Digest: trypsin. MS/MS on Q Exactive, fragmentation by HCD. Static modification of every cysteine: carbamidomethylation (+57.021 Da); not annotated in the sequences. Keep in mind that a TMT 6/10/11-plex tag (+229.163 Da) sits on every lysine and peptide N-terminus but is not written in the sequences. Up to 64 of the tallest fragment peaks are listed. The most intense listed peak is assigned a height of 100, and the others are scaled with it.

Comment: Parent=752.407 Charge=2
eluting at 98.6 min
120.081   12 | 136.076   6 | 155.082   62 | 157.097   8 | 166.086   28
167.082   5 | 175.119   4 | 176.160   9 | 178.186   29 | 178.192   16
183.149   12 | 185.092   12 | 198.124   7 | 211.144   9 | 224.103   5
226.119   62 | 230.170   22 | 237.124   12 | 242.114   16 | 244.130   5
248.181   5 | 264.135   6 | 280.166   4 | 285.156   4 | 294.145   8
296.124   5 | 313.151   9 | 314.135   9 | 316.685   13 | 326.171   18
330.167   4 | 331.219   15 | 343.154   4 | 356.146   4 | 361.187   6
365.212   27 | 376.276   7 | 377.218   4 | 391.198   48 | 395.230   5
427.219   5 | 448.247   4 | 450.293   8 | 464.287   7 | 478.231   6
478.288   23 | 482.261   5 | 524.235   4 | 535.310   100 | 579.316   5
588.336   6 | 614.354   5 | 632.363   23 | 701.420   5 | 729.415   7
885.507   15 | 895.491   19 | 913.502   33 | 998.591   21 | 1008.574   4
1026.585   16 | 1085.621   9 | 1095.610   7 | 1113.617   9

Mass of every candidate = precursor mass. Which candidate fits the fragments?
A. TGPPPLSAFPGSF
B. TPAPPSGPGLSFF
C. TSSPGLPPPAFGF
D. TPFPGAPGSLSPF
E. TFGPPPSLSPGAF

Option E. Match counts for b and y ions: 2 for A, 3 for B, 2 for C, 3 for D and 13 for E.

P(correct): 99%
Peak annotations: 535.310: b(3), 155.082: int. GP, 226.119: int. PGA, 391.198: y(4), 913.502: b(7), 166.086: y(1), 632.363: b(4), 478.288: b(2), 230.170: whole tag, 998.591: a(8), 895.491: b(7)-18, 242.114: int. SPG, 1026.585: b(8), 885.507: a(7), 331.219: b(1), 185.092: int. PS, 120.081: immonium F, 237.124: y(2), 313.151: int. SPGA, 1085.621: a(9), 1113.617: b(9), 157.097: int. PS-28, 294.145: y(3), 450.293: a(2), 1095.610: b(9)-18, 729.415: b(5), 478.231: y(5), 614.354: b(4)-18, 224.103: int. SPG-18, 701.420: a(5), 167.082: int. PS-18, 482.261: int. PPSLS, 395.230: int. PPSL, 579.316: int. PPPSLS, 1008.574: b(8)-18